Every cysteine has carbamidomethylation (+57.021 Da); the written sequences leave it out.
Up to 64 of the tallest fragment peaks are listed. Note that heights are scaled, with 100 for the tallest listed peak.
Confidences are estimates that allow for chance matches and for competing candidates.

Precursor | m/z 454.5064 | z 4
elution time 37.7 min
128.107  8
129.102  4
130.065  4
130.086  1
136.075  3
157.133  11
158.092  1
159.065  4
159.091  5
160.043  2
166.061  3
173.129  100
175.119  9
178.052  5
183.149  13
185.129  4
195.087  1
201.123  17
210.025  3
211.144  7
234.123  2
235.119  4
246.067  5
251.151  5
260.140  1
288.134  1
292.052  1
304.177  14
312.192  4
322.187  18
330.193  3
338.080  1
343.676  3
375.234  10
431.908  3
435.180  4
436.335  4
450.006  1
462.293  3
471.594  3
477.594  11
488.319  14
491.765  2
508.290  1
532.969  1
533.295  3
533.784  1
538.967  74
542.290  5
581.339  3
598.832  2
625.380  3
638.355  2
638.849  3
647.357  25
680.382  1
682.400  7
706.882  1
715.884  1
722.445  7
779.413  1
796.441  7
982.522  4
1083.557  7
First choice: SIAIHPLTWNGHISLR, probability 0.99
PTMs: none | Elemental formula: C83H131N25O21 | Theoretical neutral mass: 1813.9951 Da | Precursor error: +0.7 ppm | Explained intensity: 78% | Bonds covered: 12 of 15 | From protein: Discoidin-1 subunit A (dscA-1, P02886) | Species: Dictyostelium discoideum | Precursor neutral mass: 1813.996 Da | Order not shown by the fragments: S1-I2, A3-I4, S14-L15
Matched peaks:
157.133	int. IA-CO
158.092	y1-NH3
159.091	W immonium
173.129	a2
175.119	y1
183.149	int. PL-CO
185.129	int. IA
195.087	int. GH
201.123	b2
211.144	int. PL
235.119	int. HP
251.151	int. IH
260.140	int. TW-CO
288.134	int. TW
312.192	int. PLT
322.187	int. AIH
375.234	y3
431.908	y11+++
450.006	p-H2O++++
477.594	y12+++
488.319	y4
491.765	y8++
538.967	y14+++
542.290	y9++
598.832	y10++
625.380	y5
638.355	y11-H2O++
638.849	y11-NH3++
647.357	y11++
682.400	y6
706.882	y12-H2O++
715.884	y12++
779.413	y7-NH3
796.441	y7
982.522	y8

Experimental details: Species sampled: Dictyostelium discoideum. Anti-FOS antibody bead immunoprecipitation from CHAPS lysate, elution with methylfucoside in urea, reduction, alkylation, LysC/trypsin digestion, C18 cleanup; nanoLC 75 min gradient, Q Exactive Plus, stepped HCD, top 20. Sample conditions: strain: AX3; genotype: wild type; treatment: immunoprecipitation with anti-O-Ser-fucose antibody; extract: anti-FOS immunoprecipitate. Digestion protease: trypsin. Data were collected with HCD fragmentation on Q Exactive Plus.